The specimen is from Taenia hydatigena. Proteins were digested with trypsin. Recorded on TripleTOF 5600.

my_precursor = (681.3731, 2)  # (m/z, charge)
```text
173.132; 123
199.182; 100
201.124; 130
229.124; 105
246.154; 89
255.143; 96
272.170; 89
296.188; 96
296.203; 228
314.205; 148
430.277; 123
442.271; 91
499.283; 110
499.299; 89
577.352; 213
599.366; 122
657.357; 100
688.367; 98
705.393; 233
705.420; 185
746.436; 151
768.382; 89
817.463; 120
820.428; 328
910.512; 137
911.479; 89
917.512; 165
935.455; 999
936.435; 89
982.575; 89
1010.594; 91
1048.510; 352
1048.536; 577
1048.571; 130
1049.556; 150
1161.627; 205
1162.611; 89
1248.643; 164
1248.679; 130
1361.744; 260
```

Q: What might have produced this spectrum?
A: {"ISLLDDQFALAR": "99%"}

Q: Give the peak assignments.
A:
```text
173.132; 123 ?
199.182; 100 ?
201.124; 130 b2
229.124; 105 ?
246.154; 89 y2
255.143; 96 ?
272.170; 89 ?
296.188; 96 ?
296.203; 228 ?
314.205; 148 b3
430.277; 123 y4
442.271; 91 ?
499.283; 110 ?
499.299; 89 ?
577.352; 213 y5
599.366; 122 ?
657.357; 100 b6
688.367; 98 y6-NH3
705.393; 233 y6
705.420; 185 ?
746.436; 151 ?
768.382; 89 b7-NH3
817.463; 120 ?
820.428; 328 y7
910.512; 137 ?
911.479; 89 ?
917.512; 165 ?
935.455; 999 y8
936.435; 89 ?
982.575; 89 ?
1010.594; 91 ?
1048.510; 352 ?
1048.536; 577 y9
1048.571; 130 ?
1049.556; 150 ?
1161.627; 205 y10
1162.611; 89 ?
1248.643; 164 y11
1248.679; 130 ?
1361.744; 260 prec
```

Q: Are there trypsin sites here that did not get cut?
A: None.